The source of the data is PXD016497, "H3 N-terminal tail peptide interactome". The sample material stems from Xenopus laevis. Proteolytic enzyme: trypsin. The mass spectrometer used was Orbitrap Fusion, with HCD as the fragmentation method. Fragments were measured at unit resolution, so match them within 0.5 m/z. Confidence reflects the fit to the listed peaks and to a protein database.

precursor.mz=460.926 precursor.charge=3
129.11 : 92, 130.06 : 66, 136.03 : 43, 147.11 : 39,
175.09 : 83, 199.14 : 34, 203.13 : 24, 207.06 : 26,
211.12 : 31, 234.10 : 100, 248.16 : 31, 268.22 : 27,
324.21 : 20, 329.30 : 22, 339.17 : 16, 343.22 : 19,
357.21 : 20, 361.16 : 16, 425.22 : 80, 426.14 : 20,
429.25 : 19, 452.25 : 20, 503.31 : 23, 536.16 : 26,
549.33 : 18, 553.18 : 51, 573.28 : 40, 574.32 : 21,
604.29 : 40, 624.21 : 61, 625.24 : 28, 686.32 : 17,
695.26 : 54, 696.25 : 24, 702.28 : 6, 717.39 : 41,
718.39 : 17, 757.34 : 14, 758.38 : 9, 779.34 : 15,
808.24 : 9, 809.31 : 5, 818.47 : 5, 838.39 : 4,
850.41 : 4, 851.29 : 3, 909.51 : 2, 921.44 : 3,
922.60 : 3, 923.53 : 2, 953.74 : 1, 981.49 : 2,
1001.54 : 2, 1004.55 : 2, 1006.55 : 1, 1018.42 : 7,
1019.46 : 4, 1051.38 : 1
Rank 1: AYKPLIAAQYSR, 0.99
Modifications: none
Formula: C64H101N17O17
Theoretical neutral mass: 1379.7561 Da
Share of listed intensity explained: 48%
Bond coverage: 8 of 11
Stretches of unproven order: A1-K3, Y10-S11
Identified fragments:
- y1, 175.09
- y3, 425.22
- y4, 553.18
- y5, 624.21
- y6, 695.26
- y7, 808.24
- y8, 921.44
- y9, 1018.42
- b5, 573.28
- b6, 686.32
- b7, 757.34
- b11^2, 604.29
- y4-NH3, 536.16
- y6-H2O^2, 339.17
- y8-H2O^2, 452.25
- y9-NH3, 1001.54
- a2, 207.06
- Imm-Y, 136.03
- y3 isotope, 426.14
- y5 isotope, 625.24
- y6 isotope, 696.25
- b7 isotope, 758.38
- y7 isotope, 809.31
- y9 isotope, 1019.46